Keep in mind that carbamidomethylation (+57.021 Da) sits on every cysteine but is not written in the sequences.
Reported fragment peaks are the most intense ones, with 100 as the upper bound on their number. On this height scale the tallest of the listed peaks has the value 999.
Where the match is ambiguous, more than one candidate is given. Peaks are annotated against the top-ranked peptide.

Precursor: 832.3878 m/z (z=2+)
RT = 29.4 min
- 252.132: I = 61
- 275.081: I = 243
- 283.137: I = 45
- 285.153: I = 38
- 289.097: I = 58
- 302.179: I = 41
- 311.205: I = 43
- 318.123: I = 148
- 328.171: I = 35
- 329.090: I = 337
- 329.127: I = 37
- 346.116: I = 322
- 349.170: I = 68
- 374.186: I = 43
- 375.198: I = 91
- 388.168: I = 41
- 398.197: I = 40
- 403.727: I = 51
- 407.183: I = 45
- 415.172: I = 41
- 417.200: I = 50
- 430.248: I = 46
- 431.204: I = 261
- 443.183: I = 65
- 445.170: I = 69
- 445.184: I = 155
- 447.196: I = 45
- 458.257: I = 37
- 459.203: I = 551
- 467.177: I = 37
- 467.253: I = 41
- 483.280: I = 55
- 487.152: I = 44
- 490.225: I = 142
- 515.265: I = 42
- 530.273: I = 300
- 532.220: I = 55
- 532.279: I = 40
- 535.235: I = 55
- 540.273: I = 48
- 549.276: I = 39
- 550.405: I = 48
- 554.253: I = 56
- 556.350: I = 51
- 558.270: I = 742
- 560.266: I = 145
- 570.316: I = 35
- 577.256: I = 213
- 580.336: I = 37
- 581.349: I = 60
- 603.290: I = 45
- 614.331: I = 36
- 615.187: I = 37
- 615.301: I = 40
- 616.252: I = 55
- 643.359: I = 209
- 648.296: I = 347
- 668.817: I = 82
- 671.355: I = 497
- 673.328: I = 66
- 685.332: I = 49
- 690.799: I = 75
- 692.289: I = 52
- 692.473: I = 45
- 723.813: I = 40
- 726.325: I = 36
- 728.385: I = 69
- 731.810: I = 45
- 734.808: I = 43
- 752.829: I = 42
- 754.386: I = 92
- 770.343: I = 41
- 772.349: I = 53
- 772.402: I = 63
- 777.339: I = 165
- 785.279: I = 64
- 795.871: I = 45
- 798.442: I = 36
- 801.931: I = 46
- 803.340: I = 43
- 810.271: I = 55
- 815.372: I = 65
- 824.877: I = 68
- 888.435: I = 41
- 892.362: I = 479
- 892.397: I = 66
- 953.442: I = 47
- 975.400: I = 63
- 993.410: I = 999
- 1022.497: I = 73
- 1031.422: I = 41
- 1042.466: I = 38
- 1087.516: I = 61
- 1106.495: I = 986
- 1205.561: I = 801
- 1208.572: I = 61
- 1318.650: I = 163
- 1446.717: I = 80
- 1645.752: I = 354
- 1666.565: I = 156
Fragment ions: {"b3+": 275.08, "internal-CGA": 289.10, "a4+": 318.12, "b4+": 346.12, "y3+": 375.20, "a5+": 431.20, "b5+": 459.20, "y4+": 490.23, "a6+": 530.27, "b6+": 558.27, "y5+": 577.26, "y11++": 603.29, "a7+": 643.36, "y6+": 648.30, "b7+": 671.36, "b8-H2O+": 754.39, "b8+": 772.40, "y7+": 777.34, "y8+": 892.36, "y9-H2O+": 975.40, "y9+": 993.41, "b11+": 1087.52, "y10+": 1106.50, "y11+": 1205.56, "y12+": 1318.65, "y14+": 1446.72}
Hits:
1) GCGAIVLTDEASDAER, probability 0.99
Modified residues: only the fixed ones
Formula: C66H110N20O28S
Organism: Caulobacter vibrioides
Measured neutral mass: 1662.761 Da
Order taken from the database: G1-C2, A14-R16

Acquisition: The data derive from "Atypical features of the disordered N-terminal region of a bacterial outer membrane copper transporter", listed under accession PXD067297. Organism(s): Caulobacter vibrioides NA1000. Recorded for this sample: strain: NA1000; medium: PYE. Peptides were generated by digestion with trypsin. Instrument: timsTOF Pro.